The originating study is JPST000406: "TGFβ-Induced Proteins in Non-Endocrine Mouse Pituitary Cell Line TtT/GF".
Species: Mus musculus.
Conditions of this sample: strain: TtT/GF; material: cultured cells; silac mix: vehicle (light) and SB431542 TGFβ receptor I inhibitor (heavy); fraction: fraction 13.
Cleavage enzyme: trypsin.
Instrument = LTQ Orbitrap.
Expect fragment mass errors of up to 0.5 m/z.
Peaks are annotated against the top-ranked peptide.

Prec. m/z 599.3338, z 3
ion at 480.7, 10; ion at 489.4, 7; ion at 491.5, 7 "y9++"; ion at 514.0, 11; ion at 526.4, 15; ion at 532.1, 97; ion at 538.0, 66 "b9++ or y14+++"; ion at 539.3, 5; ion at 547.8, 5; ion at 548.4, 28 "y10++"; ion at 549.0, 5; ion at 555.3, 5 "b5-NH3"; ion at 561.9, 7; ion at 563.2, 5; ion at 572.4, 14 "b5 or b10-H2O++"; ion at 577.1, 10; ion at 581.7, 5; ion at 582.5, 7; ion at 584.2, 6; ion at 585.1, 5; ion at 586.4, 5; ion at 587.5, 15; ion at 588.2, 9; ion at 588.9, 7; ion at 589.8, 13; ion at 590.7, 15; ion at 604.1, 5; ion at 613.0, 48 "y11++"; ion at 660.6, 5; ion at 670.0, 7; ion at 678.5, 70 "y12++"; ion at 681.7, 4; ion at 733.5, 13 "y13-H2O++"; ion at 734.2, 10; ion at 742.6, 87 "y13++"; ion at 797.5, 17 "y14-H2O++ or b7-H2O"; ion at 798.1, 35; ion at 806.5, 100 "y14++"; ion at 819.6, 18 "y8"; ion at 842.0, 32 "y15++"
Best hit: LAQQMENR[Label:13C(6)]PSVQAALK[Label:13C(6)] 99%
Calculated mass: 1794.9813 Da
Matched intensity: 61%
Bond coverage: 8 of 15
Protein: Chromatin target of PRMT1 protein (Chtop, Q9CY57)
Observed mass: 1794.980 Da